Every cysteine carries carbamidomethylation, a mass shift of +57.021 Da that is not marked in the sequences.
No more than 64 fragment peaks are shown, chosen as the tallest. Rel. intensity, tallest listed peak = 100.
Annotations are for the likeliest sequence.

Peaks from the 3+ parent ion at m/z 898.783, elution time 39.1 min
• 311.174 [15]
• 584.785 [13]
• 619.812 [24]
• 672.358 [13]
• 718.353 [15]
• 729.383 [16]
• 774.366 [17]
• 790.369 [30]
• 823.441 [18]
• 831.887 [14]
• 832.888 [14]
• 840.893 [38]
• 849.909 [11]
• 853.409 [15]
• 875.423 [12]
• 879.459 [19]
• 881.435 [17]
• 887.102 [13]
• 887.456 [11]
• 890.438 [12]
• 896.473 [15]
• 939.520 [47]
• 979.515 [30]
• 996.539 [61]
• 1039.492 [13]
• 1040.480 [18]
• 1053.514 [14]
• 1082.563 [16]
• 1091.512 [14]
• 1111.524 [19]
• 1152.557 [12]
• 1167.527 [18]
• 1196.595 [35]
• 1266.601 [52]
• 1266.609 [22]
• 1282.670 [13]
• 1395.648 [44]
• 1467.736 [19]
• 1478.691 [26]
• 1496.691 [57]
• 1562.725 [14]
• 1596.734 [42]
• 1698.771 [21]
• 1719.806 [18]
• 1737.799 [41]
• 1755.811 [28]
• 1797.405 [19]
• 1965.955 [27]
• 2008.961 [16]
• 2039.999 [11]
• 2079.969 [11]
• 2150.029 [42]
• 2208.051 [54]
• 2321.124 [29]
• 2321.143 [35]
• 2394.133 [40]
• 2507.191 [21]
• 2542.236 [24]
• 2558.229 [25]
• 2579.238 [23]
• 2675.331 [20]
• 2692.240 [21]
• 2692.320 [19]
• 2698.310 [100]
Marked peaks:
- y7, 672.358
- b7, 718.353
- y8, 729.383
- b16-H2O++, 790.369
- b17-H2O++, 840.893
- b17++, 849.909
- y10, 939.520
- y11-NH3, 979.515
- y11, 996.539
- b10, 1039.492
- b24-NH3++, 1152.557
- b12, 1167.527
- b25++, 1196.595
- b13, 1266.609
- y14-NH3, 1282.670
- b14, 1395.648
- b15-H2O, 1478.691
- b15, 1496.691
- b17, 1698.771
- b18-H2O, 1737.799
- b18, 1755.811
- b20, 1965.955
- b23, 2208.051
- b24, 2321.143
Top hit: TPGHPEVGYTAGVETTTGPLGQGIANAV
Probability correct: 90%
Elemental formula: C117H184N32O41
Calculated monoisotopic mass: 2693.3297 Da
Intensity explained: 45%
Backbone bonds with an ion: 13 of 27
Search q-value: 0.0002
Protein: Transketolase 1 (tktA, P27302)
Observed mass: 2693.327 Da
Specificity: one end was not made by the enzyme

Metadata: The study covers Saccharomyces cerevisiae and Escherichia coli str. K-12 substr. W3110. The study develops a workflow to enrich newly synthesised proteins labelled by BONCAT (azidohomoalanine) using click chemistry and streptavidin affinity capture for metaproteomics. It was tested on a mixture of AHA-labelled E. coli shifted from glucose to lactose and unlabelled yeast. It was then applied to a laboratory biogas reactor community shifted from glucose to ethanol. Sample details: extract: newly synthesised protein eluate (amino acid-blocked streptavidin beads). Digestion was done with trypsin. These spectra were measured on Bruker Daltonics timsTOF series.